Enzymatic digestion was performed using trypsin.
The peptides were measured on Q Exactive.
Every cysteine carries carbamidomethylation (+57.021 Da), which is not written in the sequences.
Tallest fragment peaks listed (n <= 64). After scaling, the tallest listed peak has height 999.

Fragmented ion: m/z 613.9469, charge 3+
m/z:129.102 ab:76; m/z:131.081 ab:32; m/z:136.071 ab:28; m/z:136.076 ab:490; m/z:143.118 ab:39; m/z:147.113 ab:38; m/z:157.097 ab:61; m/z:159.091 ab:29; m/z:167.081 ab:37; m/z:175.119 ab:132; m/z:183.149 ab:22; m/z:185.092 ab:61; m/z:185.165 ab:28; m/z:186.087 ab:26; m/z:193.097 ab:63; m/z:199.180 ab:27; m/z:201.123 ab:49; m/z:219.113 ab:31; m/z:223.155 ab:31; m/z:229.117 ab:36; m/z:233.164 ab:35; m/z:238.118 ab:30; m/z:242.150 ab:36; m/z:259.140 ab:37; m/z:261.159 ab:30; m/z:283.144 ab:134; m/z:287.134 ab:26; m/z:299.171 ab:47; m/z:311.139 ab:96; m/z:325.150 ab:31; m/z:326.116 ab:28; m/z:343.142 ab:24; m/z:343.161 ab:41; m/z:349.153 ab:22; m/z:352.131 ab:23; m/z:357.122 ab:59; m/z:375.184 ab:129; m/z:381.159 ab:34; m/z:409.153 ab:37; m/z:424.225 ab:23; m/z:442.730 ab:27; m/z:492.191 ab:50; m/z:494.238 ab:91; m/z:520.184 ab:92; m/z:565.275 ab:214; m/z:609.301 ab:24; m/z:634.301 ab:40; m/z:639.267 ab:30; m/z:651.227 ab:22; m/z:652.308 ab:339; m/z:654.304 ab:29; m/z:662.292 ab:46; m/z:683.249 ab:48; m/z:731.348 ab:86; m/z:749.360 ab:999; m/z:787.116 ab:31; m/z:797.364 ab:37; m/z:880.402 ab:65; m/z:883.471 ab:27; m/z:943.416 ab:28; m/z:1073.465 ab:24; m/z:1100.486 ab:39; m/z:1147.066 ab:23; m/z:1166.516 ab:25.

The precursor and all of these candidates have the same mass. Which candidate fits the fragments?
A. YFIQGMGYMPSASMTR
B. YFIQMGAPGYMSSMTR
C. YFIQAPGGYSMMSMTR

Which one? A, YFIQGMGYMPSASMTR. Match counts for b and y ions: 13 for A, 5 for B and 4 for C.

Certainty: confident, 98%
Fragment matches: immonium Y 136.076; int(PS-CO) 157.097; int(PS-H2O) 167.081; y1+ 175.119; int(PS) 185.092; int(QG) 186.087; int(FI-CO) 233.164; int(IQ) 242.150; y2-NH3+ 259.140; int(FI) 261.159; y5++ 283.144; int(IQG) 299.171; b2+ 311.139; int(PSAS) 343.161; int(MGY) 352.131; y7++ 375.184; int(GMGY) 409.153; b3+ 424.225; y4+ 494.238; y5+ 565.275; b5+ 609.301; y6-H2O+ 634.301; y6+ 652.308; y7-H2O+ 731.348; y7+ 749.360; b7+ 797.364; y8+ 880.402; b9-H2O+ 1073.465; y10+ 1100.486